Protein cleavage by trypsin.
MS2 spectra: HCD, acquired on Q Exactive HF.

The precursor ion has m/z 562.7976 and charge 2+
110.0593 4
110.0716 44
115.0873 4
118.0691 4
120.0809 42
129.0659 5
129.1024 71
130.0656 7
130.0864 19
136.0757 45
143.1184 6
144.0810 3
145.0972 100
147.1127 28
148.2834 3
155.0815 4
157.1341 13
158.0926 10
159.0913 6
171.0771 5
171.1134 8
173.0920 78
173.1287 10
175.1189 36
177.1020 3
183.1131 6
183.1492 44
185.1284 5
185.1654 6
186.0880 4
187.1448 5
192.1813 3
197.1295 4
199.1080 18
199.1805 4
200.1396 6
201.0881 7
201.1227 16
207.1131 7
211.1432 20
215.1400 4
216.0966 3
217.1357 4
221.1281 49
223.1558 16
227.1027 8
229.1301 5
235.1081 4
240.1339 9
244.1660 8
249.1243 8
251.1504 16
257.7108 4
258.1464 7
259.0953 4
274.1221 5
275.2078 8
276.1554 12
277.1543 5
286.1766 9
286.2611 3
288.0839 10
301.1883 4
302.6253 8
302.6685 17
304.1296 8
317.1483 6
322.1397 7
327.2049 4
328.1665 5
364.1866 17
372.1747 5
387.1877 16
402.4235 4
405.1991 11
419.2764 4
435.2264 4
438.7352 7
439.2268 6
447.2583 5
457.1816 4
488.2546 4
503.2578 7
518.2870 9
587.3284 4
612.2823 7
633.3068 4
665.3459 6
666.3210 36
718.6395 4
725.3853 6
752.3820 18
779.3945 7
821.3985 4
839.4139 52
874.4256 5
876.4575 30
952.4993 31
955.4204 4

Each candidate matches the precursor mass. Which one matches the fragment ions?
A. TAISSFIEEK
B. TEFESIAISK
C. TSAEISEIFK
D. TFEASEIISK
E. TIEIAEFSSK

A: TAISSFIEEK.

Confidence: 99%
Labelled peaks: 145.10: a2 | 173.09: b2 | 129.10: y1-18 | 839.41: y7 | 120.08: immonium F | 952.50: y8 | 147.11: y1 | 130.09: y1-17 | 752.38: y6 | 387.19: y3-18 | 276.16: y2 | 405.20: y3 | 286.18: b3 | 518.29: y4 | 304.13: int. SSF-18 | 322.14: int. SSF | 258.15: y2-18 | 665.35: y5 | 372.17: int. IEE | 435.23: int. ISSF | 155.08: b2-18 | 821.40: y7-18